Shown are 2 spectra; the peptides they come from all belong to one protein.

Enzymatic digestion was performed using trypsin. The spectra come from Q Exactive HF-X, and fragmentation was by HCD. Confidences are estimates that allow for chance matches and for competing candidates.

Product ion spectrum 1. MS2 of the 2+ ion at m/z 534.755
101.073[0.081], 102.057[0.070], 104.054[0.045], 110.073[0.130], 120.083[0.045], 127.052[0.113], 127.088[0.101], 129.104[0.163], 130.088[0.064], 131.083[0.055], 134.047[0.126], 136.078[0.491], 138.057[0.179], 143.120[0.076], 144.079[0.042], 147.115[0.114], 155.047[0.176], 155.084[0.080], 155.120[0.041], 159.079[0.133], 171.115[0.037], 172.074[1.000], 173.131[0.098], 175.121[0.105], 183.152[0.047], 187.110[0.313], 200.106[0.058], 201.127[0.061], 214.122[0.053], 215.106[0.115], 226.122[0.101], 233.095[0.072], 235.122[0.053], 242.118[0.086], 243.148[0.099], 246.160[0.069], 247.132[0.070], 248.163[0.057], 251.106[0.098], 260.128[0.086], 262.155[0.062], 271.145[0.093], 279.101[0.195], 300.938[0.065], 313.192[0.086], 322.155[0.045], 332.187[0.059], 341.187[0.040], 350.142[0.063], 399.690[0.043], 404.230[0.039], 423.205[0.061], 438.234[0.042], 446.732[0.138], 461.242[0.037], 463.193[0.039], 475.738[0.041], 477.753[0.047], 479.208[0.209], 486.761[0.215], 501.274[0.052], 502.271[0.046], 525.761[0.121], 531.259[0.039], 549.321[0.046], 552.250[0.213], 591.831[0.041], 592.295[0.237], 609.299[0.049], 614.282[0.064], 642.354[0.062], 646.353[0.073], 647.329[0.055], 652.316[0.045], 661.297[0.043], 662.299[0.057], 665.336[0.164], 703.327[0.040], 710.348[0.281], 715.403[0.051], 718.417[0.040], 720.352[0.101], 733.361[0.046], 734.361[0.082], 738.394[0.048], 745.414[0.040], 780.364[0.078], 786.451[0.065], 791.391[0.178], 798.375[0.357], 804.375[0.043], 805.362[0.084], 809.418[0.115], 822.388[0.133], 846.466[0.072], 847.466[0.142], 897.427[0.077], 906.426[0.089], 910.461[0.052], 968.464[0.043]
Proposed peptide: GNVPSHTEID
Estimated probability: 0.90
Fragment matches:
102.06  Imm-E
110.07  Imm-H
134.05  y1
144.08  a2
155.05  b2-NH3
172.07  b2
243.15  a3
247.13  y2
271.15  b3
322.16  int PSH
399.69  y7++
423.21  int PSHT
525.76  p-H2O++
552.25  int PSHTE
592.30  b6
614.28  y5
665.34  int PSHTEI
780.36  y7-H2O
798.38  y7
804.38  b8-H2O
805.36  b8-NH3
822.39  b8

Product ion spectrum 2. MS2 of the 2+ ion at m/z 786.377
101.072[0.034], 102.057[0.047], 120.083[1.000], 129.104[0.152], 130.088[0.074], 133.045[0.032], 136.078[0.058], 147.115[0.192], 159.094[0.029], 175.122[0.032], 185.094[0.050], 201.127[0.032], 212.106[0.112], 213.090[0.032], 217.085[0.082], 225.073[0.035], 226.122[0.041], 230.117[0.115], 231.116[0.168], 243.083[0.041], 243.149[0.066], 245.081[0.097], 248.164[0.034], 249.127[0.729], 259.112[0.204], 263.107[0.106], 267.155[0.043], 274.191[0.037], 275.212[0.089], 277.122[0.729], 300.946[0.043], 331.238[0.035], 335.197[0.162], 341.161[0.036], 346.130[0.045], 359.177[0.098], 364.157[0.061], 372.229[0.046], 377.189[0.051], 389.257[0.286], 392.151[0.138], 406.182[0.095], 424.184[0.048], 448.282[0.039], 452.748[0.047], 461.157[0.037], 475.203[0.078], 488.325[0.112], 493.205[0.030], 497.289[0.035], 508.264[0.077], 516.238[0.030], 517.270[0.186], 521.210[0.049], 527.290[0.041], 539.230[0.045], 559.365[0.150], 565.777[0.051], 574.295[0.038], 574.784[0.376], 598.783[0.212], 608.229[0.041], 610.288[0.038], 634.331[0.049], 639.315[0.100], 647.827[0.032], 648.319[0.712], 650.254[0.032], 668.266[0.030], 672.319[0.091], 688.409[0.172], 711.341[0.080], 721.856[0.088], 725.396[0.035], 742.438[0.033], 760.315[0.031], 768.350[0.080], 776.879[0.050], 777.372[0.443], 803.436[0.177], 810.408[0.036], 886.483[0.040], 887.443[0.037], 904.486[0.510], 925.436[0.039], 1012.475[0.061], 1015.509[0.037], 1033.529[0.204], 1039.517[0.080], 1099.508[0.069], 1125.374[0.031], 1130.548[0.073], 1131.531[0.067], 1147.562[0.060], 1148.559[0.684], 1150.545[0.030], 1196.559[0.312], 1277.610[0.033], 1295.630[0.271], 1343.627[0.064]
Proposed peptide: EFFN[+0.9840]ETDEAVNKK
Estimated probability: 0.99
Fragment matches:
102.06  a1
120.08  Imm-F
129.10  y1-H2O
130.09  y1-NH3
147.12  y1
217.09  int TD
243.15  int NK
245.08  int N[+0.9840]E
249.13  a2
259.11  b2-H2O
263.11  int FN[+0.9840]
275.21  y2
277.12  b2
346.13  int N[+0.9840]ET
372.23  y3-NH3
389.26  y3
392.15  int FN[+0.9840]E
406.18  b3-H2O
452.75  y8++
461.16  int N[+0.9840]ETD
488.33  y4
508.26  y9-H2O++
517.27  y9++
521.21  b4-H2O
559.37  y5
565.78  y10-H2O++
574.78  y10++
639.32  y11-H2O++
648.32  y11++
650.25  b5-H2O
668.27  b5
688.41  y6
721.86  y12++
777.37  p-H2O++
803.44  y7
886.48  y8-H2O
904.49  y8
1033.53  y9
1130.55  y10-H2O
1131.53  y10-NH3
1148.56  y10
1277.61  y11-H2O
1295.63  y11

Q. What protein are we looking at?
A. Triosephosphate isomerase (tpiA, A0A1D2K0X9, Brochothrix thermosphacta).

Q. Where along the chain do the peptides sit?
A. GNVPSHTEID (28-37), EFFNETDEAVNKK (100-112).

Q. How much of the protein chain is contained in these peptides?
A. Of 251 residues, they cover 23 (9%).